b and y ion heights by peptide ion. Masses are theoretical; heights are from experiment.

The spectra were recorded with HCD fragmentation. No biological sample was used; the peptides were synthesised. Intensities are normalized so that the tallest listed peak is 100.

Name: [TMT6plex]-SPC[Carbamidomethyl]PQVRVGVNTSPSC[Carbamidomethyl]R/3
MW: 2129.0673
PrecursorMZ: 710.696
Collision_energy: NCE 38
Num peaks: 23
175.119 42 y1
317.202 58 b1
335.150 4 y2
519.234 21 y4
527.787 21 b7^2
574.286 54 b3
606.266 12 y5
616.812 4 y11^2
655.366 8 b10^2
666.346 4 y12^2
707.314 12 y6
712.388 12 b11^2
762.911 17 b12^2
778.902 25 y14^2
799.397 21 b5
806.427 46 b13^2
821.357 17 y7
858.917 8 y15^2
898.465 25 b6
907.443 100 y16^2
920.425 8 y8
977.447 25 y9
1076.515 17 y10

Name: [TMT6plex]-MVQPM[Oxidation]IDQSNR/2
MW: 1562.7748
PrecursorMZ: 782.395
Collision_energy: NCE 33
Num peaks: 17
175.119 16 y1
289.162 4 y2
361.211 56 b1
376.194 2 y3
460.279 50 b2
504.252 100 y4
588.338 91 b3
619.279 5 y5
685.390 2 b4
732.363 6 y6
832.426 5 b5
945.510 3 b6
976.452 15 y8
1060.537 13 b7
1104.510 6 y9
1203.579 4 y10
1389.670 3 b10

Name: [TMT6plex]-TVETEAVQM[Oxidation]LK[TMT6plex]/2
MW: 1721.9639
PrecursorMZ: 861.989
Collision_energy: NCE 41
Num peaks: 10
331.218 83 b1
376.276 59 y1
430.286 48 b2
489.360 32 y2
559.329 66 b3
660.377 29 b4
789.419 100 b5
860.456 92 b6
959.525 46 b7
1087.583 24 b8

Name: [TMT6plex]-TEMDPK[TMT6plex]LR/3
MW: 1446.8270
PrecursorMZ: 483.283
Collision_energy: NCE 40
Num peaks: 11
175.119 14 y1
288.203 1 y2
331.218 3 b1
371.760 100 y4^2
460.260 9 b2
494.794 1 y6^2
580.823 5 b6^2
591.301 4 b3
637.365 2 b7^2
706.328 28 b4
742.514 1 y4

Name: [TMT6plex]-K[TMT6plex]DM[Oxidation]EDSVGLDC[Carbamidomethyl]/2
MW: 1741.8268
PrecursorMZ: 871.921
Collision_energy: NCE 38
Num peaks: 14
179.048 77 y1
294.075 100 y2
407.159 5 y3
464.181 7 y4
547.284 67 b5^2
587.428 19 b1
590.800 56 b6^2
640.334 16 b7^2
668.845 47 b8^2
702.455 37 b2
725.387 5 b9^2
782.900 9 b10^2
1093.560 7 b5
1180.592 5 b6

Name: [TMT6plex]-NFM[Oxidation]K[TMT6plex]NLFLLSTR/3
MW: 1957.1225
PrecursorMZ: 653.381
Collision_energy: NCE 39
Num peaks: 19
175.119 100 y1
276.167 13 y2
344.213 57 b1
363.199 23 y3
476.283 18 y4
491.282 25 b2
498.291 3 b4^2
555.312 22 b5^2
589.367 28 y5
611.855 25 b6^2
660.914 28 y9^2
685.389 38 b7^2
734.431 7 y10^2
736.435 27 y6
741.931 20 b8^2
798.473 7 b9^2
849.519 15 y7
892.513 5 b11^2
963.562 13 y8

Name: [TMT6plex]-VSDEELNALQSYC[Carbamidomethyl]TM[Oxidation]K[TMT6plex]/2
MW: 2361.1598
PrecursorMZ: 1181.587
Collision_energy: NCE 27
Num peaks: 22
329.239 36 b1
376.276 34 y1
416.271 14 b2
523.311 16 y2
531.298 100 b3
624.359 16 y3
660.340 27 b4
784.389 29 y4
789.383 43 b5
902.467 44 b6
947.453 23 y5
1016.510 34 b7
1034.485 45 y6
1087.547 44 b8
1162.543 27 y7
1200.631 53 b9
1275.627 23 y8
1328.690 31 b10
1346.665 18 y9
1415.722 12 b11
1460.708 17 y10
1573.792 6 y11

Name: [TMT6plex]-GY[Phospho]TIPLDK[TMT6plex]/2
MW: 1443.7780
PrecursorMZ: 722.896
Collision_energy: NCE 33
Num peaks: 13
287.192 11 b1
376.276 100 y1
491.303 16 y2
530.221 12 b2
604.387 3 y3
631.269 25 b3
701.440 95 y4
744.353 65 b4
814.524 8 y5
915.571 6 y6
954.490 8 b6
1069.517 38 b7
1158.601 2 y7

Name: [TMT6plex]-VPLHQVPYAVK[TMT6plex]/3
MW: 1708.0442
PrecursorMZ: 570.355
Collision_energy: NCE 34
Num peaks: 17
329.239 6 b1
338.721 31 b4^2
376.276 14 y1
402.750 100 b5^2
403.752 19 y5^2
426.291 1 b2
452.284 20 b6^2
453.287 3 y6^2
475.344 11 y2
539.375 21 b3
546.381 17 y3
676.434 16 b4
709.445 9 y4
804.493 6 b5
806.497 58 y5
903.561 5 b6
905.566 5 y6

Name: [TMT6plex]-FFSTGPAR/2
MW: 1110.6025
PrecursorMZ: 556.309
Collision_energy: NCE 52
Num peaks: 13
175.119 96 y1
246.156 3 y2
343.209 11 y3
368.193 2 y7^2
377.239 100 b1
400.230 22 y4
501.278 8 y5
524.307 45 b2
588.310 8 y6
611.339 27 b3
712.387 12 b4
735.378 6 y7
769.408 15 b5

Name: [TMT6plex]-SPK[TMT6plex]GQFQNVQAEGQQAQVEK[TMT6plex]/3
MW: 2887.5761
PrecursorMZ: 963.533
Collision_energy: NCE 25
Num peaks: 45
317.202 10 b1
376.276 27 y1
386.260 3 b3^2
466.274 2 y6^2
478.800 4 b5^2
505.318 36 y2
530.303 2 y7^2
552.334 4 b6^2
558.814 2 y8^2
604.387 26 y3
616.364 10 b7^2
623.335 4 y9^2
658.854 8 y10^2
673.385 19 b8^2
722.919 70 b9^2
732.445 32 y4
771.513 2 b3
772.418 2 y12^2
786.949 65 b10^2
803.482 44 y5
822.467 57 b11^2
829.439 2 y13^2
886.988 100 b12^2
915.499 22 b13^2
931.541 35 y6
956.593 3 b5
967.003 2 y15^2
979.528 52 b14^2
1043.558 66 b15^2
1059.600 10 y7
1079.076 55 b16^2
1116.621 51 y8
1143.106 41 b17^2
1192.640 42 b18^2
1231.720 4 b7
1245.664 25 y9
1257.161 28 b19^2
1286.698 16 y19^2
1316.701 24 y10
1345.763 4 b8
1444.759 23 y11
1543.828 4 y12
1572.890 4 b10
1643.927 2 b11
1772.970 3 b12

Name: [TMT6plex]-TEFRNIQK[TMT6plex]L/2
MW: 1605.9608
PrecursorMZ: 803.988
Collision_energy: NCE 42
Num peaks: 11
331.218 63 b1
460.260 100 b2
489.360 63 y2
574.361 79 y7^2
607.329 34 b3
617.418 70 y3
763.430 39 b4
844.545 48 y5
877.473 32 b5
990.557 37 b6
1147.715 21 y7

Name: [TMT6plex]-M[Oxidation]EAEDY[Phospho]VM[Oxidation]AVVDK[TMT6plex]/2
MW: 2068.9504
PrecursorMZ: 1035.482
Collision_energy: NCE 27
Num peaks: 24
376.276 100 y1
377.206 12 b1
491.303 29 y2
506.248 21 b2
577.285 13 b3
590.371 33 y3
689.440 10 y4
706.328 12 b4
760.477 9 y5
821.355 24 b5
907.512 8 y6
1006.580 4 y7
1064.385 6 b6
1163.453 5 b7
1249.610 15 y8
1310.488 4 b8
1364.637 6 y9
1381.525 4 b9
1480.594 9 b10
1493.680 3 y10
1564.717 5 y11
1579.662 6 b11
1693.759 3 y12
1694.689 18 b12